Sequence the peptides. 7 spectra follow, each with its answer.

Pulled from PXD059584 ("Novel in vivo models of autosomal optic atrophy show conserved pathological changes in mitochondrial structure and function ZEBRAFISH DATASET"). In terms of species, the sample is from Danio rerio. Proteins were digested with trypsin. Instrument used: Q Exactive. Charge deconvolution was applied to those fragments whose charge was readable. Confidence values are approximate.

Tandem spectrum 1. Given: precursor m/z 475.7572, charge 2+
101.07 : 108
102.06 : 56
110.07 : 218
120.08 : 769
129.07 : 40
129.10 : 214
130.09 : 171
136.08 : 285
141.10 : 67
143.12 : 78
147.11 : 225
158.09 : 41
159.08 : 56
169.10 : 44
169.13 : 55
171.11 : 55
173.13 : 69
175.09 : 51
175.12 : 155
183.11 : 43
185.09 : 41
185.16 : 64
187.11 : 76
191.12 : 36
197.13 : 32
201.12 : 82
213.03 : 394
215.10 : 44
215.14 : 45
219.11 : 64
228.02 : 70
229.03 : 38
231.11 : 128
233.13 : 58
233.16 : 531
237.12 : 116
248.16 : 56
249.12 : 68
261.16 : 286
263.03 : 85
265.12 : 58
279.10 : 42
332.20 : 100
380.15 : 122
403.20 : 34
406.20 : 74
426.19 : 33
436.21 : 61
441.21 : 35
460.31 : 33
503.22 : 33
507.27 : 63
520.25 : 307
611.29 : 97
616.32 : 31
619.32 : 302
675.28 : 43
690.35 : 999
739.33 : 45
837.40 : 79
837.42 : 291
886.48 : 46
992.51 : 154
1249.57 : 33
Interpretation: IFAVNSSGR
Match probability: 0.99
Modifications: none
Precursor neutral mass: 949.500 Da
Assigned peaks:
imm(F): 120.08
internal AV-CO: 143.12
y1-NH3: 158.09
internal AV: 171.11
y1: 175.12
internal FA-CO: 191.12
internal FA: 219.11
a2: 233.16
b2: 261.16
b3: 332.20
y4: 406.20
y5-NH3: 503.22
y5: 520.25
y6: 619.32
y7: 690.35
y8: 837.42

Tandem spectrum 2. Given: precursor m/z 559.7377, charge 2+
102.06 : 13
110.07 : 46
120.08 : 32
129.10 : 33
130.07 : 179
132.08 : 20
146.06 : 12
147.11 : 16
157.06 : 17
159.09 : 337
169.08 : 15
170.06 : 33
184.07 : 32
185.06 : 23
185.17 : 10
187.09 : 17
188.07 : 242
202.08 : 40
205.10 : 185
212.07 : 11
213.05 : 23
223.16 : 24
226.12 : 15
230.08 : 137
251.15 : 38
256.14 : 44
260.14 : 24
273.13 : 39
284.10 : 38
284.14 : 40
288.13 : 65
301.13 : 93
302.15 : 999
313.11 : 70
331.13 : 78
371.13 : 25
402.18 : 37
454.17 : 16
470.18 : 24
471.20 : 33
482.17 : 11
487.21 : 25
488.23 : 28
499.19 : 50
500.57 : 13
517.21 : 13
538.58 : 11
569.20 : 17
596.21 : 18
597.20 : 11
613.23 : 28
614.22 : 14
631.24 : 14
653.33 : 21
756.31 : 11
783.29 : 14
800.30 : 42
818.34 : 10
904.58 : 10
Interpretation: NDTWNWPW
Match probability: 0.99
Modifications: none
Precursor neutral mass: 1117.461 Da
Assigned peaks:
imm(W): 159.09
y1-H2O: 187.09
a2: 202.08
y1: 205.10
b2-H2O: 212.07
b2-NH3: 213.05
b2: 230.08
internal TW-CO: 260.14
internal WN-CO: 273.13
y2-H2O: 284.14
internal TW: 288.13
internal WN: 301.13
y2: 302.15
b3-H2O: 313.11
b3: 331.13
internal TWN: 402.18
internal WNW: 487.21
y3: 488.23
b4-H2O: 499.19
b4: 517.21
b5-H2O: 613.23
b5-NH3: 614.22
b5: 631.24
b6-NH3: 800.30

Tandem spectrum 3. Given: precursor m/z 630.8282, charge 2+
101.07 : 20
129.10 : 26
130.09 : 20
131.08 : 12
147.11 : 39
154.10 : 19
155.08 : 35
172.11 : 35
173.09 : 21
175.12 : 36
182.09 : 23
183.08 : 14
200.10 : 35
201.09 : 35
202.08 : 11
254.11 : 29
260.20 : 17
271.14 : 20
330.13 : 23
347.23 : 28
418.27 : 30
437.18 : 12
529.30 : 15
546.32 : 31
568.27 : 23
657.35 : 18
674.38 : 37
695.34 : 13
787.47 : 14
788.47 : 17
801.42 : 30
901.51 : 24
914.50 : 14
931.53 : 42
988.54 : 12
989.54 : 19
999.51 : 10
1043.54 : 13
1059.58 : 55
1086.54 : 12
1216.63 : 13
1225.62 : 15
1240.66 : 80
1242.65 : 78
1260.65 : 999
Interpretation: AEEIGRETLSR
Match probability: 0.90
Modifications: none
Precursor neutral mass: 1259.642 Da
Assigned peaks:
a2: 173.09
y1: 175.12
b2-H2O: 183.08
b2: 201.09
b3: 330.13
y7-NH3: 801.42
y8-NH3: 914.50
y8: 931.53
b9: 999.51
y9-NH3: 1043.54
b10: 1086.54
precursor: 1260.65

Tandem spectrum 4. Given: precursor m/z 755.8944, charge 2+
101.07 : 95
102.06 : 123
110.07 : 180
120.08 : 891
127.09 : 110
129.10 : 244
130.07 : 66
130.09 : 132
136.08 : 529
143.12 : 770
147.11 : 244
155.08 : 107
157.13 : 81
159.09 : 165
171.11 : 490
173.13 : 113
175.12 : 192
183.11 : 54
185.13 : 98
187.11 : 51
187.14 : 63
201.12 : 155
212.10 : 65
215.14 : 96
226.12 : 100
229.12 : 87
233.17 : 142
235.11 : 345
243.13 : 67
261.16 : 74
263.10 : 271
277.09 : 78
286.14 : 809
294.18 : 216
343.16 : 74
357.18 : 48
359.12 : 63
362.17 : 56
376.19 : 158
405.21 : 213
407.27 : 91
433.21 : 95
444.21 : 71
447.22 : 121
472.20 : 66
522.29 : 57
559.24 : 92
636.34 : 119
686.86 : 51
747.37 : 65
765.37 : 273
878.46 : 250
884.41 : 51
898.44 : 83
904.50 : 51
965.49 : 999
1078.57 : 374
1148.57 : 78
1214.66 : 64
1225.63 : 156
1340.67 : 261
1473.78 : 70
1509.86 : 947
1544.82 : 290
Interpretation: AVDFLSLENDIFK
Match probability: 0.99
Modifications: none
Precursor neutral mass: 1509.774 Da
Assigned peaks:
imm(E): 102.06
imm(F): 120.08
y1-H2O: 129.10
y1-NH3: 130.09
a2: 143.12
y1: 147.11
b2: 171.11
internal LS-CO: 173.13
internal LS-H2O: 183.11
internal LS: 201.12
internal LE-CO: 215.14
internal DI: 229.12
internal FL-CO: 233.17
internal DF-CO: 235.11
internal LE: 243.13
internal FL: 261.16
internal DF: 263.10
b3: 286.14
y2: 294.18
internal NDI: 343.16
internal LEN: 357.18
internal END: 359.12
internal VDF: 362.17
internal DFL: 376.19
a4: 405.21
y3: 407.27
b4: 433.21
internal SLEN: 444.21
internal LEND: 472.20
y4: 522.29
y5: 636.34
precursor-NH3 2+: 747.37
y6: 765.37
y7: 878.46
y8: 965.49
y9: 1078.57
y11: 1340.67

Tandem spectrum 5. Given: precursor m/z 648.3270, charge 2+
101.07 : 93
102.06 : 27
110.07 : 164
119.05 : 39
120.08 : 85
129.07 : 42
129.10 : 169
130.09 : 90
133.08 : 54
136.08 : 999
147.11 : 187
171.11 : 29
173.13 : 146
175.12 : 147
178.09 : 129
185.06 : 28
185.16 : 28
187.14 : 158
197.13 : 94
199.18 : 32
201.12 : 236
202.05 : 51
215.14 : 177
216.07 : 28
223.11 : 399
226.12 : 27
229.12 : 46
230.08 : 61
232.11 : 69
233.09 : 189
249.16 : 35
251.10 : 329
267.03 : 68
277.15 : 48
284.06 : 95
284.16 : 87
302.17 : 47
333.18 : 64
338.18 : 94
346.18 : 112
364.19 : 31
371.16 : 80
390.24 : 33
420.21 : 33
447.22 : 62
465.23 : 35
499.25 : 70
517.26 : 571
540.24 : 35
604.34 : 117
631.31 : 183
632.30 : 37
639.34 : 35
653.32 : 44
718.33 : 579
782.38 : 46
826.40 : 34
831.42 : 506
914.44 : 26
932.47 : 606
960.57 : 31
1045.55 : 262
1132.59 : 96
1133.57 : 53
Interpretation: YSLTLSNPSGEK
Match probability: 0.99
Modifications: none
Precursor neutral mass: 1294.639 Da
Assigned peaks:
imm(E): 102.06
y1-H2O: 129.10
y1-NH3: 130.09
imm(Y): 136.08
y1: 147.11
internal SL-CO: 173.13
internal LT-CO: 187.14
internal LT-H2O: 197.13
internal SL: 201.12
internal LT: 215.14
a2: 223.11
b2-H2O: 233.09
b2: 251.10
internal SLT-H2O: 284.16
internal SLT: 302.17
y3: 333.18
b3-H2O: 346.18
b3: 364.19
internal PSGE: 371.16
y4: 420.21
b4-H2O: 447.22
b4: 465.23
y5-H2O: 499.25
y5: 517.26
y6: 631.31
y7: 718.33
y8: 831.42
y9: 932.47
y10: 1045.55
y11: 1132.59

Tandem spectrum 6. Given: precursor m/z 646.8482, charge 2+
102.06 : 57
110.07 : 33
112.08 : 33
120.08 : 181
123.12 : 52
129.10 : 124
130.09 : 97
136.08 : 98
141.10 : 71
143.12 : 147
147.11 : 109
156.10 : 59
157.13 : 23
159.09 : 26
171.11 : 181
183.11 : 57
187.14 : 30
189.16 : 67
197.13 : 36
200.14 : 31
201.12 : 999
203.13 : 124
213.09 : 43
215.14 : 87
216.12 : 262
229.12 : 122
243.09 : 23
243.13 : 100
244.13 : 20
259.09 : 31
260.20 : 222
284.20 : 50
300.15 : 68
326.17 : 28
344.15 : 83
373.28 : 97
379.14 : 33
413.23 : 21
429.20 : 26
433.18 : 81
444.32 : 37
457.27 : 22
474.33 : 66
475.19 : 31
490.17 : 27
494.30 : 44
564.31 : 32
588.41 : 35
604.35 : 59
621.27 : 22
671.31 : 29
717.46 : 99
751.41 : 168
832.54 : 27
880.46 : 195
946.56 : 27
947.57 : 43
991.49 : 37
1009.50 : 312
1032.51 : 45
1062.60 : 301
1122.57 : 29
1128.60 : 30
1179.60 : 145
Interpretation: IGIEEFC[+57.0215]ALLK
Match probability: 0.99
Modifications: carbamidomethylation on C7
Precursor neutral mass: 1291.682 Da
Assigned peaks:
imm(E): 102.06
imm(F): 120.08
y1-H2O: 129.10
y1-NH3: 130.09
a2: 143.12
y1: 147.11
b2: 171.11
y2: 260.20
b3: 284.20
internal GIE: 300.15
y3: 373.28
internal FC[+57.0215]A: 379.14
b4: 413.23
internal GIEE: 429.20
y4: 444.32
y5: 604.35
y6: 751.41
y7: 880.46
y8-H2O: 991.49
y8: 1009.50
y10: 1179.60

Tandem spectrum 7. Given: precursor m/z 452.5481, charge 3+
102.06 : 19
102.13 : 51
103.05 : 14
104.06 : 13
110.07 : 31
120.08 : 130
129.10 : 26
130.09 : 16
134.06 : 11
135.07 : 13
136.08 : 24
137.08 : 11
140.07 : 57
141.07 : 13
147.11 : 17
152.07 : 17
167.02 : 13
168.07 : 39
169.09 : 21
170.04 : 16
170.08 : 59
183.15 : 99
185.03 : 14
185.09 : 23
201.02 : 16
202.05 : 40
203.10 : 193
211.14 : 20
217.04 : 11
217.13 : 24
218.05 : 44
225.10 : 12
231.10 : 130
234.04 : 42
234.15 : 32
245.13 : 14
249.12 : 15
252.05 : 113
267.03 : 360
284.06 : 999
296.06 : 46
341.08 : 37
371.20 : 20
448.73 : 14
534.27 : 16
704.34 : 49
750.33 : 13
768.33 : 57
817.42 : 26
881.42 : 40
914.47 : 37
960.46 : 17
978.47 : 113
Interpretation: TEFPLSM[+15.9949]YHSK
Match probability: 0.99
Modifications: oxidation on M7
Precursor neutral mass: 1354.622 Da
Assigned peaks:
imm(E): 102.06
imm(H): 110.07
imm(F): 120.08
y1-H2O: 129.10
y1-NH3: 130.09
imm(Y): 136.08
y1: 147.11
a2: 203.10
b2: 231.10
y2: 234.15
y3: 371.20
y4: 534.27
y6-CH4SO: 704.34
y6-H2O: 750.33
y6: 768.33
y7-CH4SO: 817.42
y7: 881.42
y8-CH4SO: 914.47
y8-H2O: 960.46
y8: 978.47